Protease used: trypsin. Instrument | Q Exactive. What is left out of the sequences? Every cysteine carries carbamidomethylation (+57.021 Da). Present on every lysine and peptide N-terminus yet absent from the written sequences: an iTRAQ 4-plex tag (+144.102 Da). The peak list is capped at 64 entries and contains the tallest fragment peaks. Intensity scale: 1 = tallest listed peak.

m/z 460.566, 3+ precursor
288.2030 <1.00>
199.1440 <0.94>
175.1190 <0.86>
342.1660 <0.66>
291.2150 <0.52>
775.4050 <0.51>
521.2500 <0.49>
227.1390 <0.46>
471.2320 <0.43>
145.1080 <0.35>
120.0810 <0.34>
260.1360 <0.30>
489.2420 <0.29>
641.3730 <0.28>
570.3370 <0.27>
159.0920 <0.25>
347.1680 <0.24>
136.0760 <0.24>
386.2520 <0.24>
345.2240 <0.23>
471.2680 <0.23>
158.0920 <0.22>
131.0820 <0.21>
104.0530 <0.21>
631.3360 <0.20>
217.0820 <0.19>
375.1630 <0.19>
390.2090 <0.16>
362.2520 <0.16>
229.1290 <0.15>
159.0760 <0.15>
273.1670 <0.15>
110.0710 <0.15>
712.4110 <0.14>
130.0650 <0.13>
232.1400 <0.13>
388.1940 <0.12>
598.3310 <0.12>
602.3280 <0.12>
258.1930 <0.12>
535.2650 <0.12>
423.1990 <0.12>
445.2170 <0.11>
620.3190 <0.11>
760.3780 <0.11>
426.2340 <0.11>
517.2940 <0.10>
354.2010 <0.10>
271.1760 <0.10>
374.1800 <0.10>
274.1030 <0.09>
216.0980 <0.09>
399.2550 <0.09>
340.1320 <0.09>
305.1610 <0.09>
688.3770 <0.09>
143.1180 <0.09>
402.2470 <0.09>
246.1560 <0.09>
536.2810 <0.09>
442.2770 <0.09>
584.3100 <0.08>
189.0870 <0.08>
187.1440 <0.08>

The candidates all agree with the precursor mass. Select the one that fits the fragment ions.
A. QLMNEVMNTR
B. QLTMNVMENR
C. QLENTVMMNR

The answer is QLMNEVMNTR, option A.

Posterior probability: 99%
Peaks accounted for: 104.0530 -> imm M, 145.1080 -> intact tag, 158.0920 -> y_1-NH3, 175.1190 -> y_1, 273.1670 -> b_1, 386.2520 -> b_2, 390.2090 -> y_3, 423.1990 -> y_7-H2O++, 517.2940 -> b_3, 521.2500 -> y_4, 620.3190 -> y_5, 631.3360 -> b_4, 760.3780 -> b_5